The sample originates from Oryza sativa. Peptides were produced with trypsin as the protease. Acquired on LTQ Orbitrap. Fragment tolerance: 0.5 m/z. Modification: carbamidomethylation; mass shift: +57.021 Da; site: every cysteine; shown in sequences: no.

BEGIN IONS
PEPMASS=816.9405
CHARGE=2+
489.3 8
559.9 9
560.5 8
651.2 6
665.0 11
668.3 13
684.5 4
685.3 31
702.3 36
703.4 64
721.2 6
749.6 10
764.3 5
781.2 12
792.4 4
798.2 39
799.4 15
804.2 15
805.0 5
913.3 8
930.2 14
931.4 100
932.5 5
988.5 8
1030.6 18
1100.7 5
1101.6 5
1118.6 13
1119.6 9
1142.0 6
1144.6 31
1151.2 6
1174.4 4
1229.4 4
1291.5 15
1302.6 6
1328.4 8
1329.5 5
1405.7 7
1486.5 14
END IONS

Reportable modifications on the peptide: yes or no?
None.

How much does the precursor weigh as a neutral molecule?
1631.866 Da = 2 × (m/z − 1.00728).

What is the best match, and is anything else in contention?
NLNFNVIDPFQLAK (very high, 99%)

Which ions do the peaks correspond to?
931.4  y8
703.4  y6
702.3  b6
1144.6  y10
685.3  b6-NH3 or y6-H2O
1030.6  y9
1291.5  y11
1486.5  b13
930.2  b8
489.3  b4
1405.7  y12
1302.6  b11
932.5  y8 13C
684.5  b6-H2O
1174.4  b10

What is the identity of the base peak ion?
Ion y8 is the peak at m/z 931.4: the last 8 residues (IDPFQLAK), charge 1+.

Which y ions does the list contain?
y6, y8, y9, y10, y11 and y12.

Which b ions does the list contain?
b4, b6, b8, b10, b11 and b13.